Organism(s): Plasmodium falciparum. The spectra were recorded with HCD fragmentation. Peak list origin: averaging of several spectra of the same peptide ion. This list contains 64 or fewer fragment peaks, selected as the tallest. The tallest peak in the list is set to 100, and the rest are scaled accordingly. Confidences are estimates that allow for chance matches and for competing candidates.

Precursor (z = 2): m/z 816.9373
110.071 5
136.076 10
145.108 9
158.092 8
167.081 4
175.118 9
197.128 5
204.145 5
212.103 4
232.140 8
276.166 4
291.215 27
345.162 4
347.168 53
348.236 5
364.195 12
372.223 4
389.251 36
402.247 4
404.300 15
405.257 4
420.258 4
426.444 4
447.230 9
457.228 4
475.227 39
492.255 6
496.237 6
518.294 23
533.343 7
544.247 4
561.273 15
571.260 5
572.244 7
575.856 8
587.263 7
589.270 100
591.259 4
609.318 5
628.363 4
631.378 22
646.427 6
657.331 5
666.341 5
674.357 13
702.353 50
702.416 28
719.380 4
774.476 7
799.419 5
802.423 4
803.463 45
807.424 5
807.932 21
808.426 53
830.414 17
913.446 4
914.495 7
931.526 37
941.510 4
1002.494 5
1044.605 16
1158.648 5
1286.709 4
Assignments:
y1: 175.118
y2: 276.166
y3: 389.251
y4: 518.294
y5: 631.378
y6: 702.416
y7: 803.463
y8: 931.526
y9: 1044.605
y10: 1158.648
y11: 1286.709
b1: 232.140
b2: 347.168
b3: 475.227
b4: 589.270
b5: 702.353
b6: 830.414
b8: 1002.494
y1-NH3: 158.092
y3-NH3: 372.223
y8-NH3: 914.495
b4-H2O: 571.260
b4-NH3: 572.244
b7-H2O: 913.446
a1: 204.145
a3: 447.230
a4: 561.273
a5: 674.357
a6: 802.423
prec-H2O++: 807.932
prec-NH3++: 808.426
whole tag: 145.108
What it could be:
1) [+144.1021]-SDQNLQTALELTR (near certain)
Order taken from the database: none